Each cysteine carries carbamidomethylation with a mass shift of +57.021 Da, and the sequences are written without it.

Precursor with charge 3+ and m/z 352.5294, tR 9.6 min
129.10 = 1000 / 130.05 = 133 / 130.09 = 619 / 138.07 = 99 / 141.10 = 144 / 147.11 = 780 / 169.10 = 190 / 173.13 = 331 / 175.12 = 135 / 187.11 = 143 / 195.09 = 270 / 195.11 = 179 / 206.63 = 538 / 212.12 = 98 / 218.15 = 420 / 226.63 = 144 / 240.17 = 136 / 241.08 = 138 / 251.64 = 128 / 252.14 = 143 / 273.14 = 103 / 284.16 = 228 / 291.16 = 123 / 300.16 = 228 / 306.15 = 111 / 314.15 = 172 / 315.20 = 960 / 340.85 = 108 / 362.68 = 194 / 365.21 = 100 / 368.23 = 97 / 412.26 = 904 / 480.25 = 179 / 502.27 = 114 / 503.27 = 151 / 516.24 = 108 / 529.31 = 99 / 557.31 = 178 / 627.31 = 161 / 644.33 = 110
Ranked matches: {"KKEEEPPAK": "firm"}
Chemical formula: C46H78N12O16
Calculated mass: 1054.5659 Da
Cleavages seen: 5 of 8
Source protein: Venom dipeptidyl peptidase 4 (LOC113501552, A0A7E5WD01)
Organism: Trichoplusia ni
Measured neutral mass: 1054.566 Da
Order taken from the database: none
Peak annotations: {"129.10": "b2 2+", "130.09": "y1-NH3", "141.10": "int PA-CO", "147.11": "y1", "169.10": "int PA", "195.11": "int PP", "206.63": "y4 2+", "218.15": "y2", "240.17": "b2-NH3", "314.15": "b5-NH3 2+", "315.20": "y3", "362.68": "b6-NH3 2+", "368.23": "b3-H2O", "412.26": "y4", "516.24": "int KEEE", "627.31": "b5-NH3", "644.33": "b5"}

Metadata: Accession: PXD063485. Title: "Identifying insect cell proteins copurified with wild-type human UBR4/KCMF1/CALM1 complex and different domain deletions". Organism(s): Trichoplusia ni. The digestion used trypsin. Run on Orbitrap Exploris 480, fragmented with HCD.